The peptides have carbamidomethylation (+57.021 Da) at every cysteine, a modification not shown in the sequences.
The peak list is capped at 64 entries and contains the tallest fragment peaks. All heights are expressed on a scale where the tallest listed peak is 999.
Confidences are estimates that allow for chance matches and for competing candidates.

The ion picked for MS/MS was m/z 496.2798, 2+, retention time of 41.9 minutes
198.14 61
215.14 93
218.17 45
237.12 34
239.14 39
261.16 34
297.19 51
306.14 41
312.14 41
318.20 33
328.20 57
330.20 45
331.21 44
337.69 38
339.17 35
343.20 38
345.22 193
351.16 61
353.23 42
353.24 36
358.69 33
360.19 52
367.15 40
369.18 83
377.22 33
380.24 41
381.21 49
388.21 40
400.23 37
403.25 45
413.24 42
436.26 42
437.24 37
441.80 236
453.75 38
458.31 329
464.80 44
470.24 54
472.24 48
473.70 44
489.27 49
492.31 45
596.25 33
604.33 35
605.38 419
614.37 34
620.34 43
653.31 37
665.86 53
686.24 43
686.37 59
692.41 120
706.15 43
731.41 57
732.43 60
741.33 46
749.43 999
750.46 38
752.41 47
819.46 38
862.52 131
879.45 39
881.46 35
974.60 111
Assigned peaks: 345.22 is y3 +LGR, 458.31 is y4 +L, 605.38 is y5 +F, 692.41 is y6 +S, 749.43 is y7 +G, 862.52 is y8 +I, 328.20 is y3-NH3, 369.18 is b4-H2O, 215.14 is a2
Match: EIGSFLLGR 0.99
Modified residues: none
Chemical formula: C45H74N12O13
Theoretical neutral mass: 990.5498 Da
Precursor error: -4.8 ppm
Matched intensity: 48%
Bond coverage: 6 of 8
Protein: Tryptophanase (tnaA, Q8XB34)
Position in protein: 395-403
Organism: Escherichia coli
Cleavage: one end was not made by the enzyme
Order not fixed by the main ion series: L7-R9

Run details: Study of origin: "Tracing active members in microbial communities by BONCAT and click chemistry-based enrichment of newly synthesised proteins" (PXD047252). Organisms in this study: Saccharomyces cerevisiae and Escherichia coli str. K-12 substr. W3110. Recorded for this sample: extract: newly synthesised protein eluate (amino acid-blocked streptavidin beads). Proteins were cut into peptides with trypsin. MS instrument: Bruker Daltonics timsTOF series.